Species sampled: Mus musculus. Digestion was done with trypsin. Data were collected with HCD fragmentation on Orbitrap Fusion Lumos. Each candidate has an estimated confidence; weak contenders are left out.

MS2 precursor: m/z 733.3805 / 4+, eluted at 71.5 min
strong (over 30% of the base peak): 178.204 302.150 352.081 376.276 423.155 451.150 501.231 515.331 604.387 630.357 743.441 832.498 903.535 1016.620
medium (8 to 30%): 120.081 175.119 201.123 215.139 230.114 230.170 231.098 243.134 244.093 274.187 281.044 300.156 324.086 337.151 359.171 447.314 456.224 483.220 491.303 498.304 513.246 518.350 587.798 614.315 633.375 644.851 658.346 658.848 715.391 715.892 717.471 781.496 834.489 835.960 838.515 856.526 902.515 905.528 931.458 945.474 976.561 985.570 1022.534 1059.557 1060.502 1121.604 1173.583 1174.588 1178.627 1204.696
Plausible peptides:
1. LEDK[TMT6plex]DDLDVTELSNEELLDQLVR (confidence 99%)
Calculated monoisotopic mass: 2929.4971 Da; Intensity explained: 23%; Taxon: Mus musculus; Neutral mass: 2929.493 Da
Assigned peaks: 175.119 [y1], 274.187 [y2], 515.331 [y4], 630.357 [y5], 743.441 [y6], 856.526 [y7], 985.570 [y8], 658.346 [y11++], 243.134 [b2], 945.474 [b6], 1173.583 [b8], 498.304 [y4-NH3], 838.515 [y7-H2O], 215.139 [a2], 230.170 [whole tag], 1174.588 [b8 isotope]